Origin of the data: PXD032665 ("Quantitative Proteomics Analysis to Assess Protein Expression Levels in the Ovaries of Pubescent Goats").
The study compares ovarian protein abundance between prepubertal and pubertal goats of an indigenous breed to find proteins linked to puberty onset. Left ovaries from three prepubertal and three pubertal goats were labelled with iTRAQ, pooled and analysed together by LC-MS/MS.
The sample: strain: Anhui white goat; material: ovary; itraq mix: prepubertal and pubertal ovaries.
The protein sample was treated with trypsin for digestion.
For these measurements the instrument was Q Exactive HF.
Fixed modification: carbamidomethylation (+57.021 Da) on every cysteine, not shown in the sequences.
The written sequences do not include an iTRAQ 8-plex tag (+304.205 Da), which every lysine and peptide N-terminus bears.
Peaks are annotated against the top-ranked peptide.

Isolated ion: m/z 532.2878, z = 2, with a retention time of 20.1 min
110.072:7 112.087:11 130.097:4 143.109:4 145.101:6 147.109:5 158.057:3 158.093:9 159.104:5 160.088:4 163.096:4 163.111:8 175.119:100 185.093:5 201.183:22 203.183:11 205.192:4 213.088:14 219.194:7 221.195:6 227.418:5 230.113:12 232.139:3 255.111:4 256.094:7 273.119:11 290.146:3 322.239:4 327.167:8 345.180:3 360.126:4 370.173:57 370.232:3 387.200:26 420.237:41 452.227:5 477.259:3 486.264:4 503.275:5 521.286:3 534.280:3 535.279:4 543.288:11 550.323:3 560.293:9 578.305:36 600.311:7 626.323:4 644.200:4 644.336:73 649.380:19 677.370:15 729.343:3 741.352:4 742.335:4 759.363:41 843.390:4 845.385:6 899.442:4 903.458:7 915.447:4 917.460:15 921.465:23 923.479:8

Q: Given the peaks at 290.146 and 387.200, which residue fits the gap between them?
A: Peak-to-peak difference 97.054; matches proline (P), residue mass 97.053.

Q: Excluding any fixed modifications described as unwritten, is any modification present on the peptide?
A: No.

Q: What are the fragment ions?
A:
  175.12 y1
  290.15 y2
  387.20 y3
  486.26 y4
  543.29 y5
  644.34 y6
  420.24 b1
  521.29 b2
  578.31 b3
  677.37 b4
  158.09 y1-NH3
  273.12 y2-NH3
  370.17 y3-NH3
  626.32 y6-H2O
  503.28 b2-H2O
  560.29 b3-H2O
  550.32 a3
  649.38 a4
  185.09 internal-PD-CO
  213.09 internal-PD
  112.09 imm R-NH3

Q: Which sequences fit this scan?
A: DTGVPDR (prob. 99%)

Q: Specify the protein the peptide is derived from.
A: Ig-like domain-containing protein (A0A452E053), residues 60 to 66; number of other genes with the same peptide: 1.

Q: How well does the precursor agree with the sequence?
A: Error in ppm: -0.2 (calculated m/z 532.2879).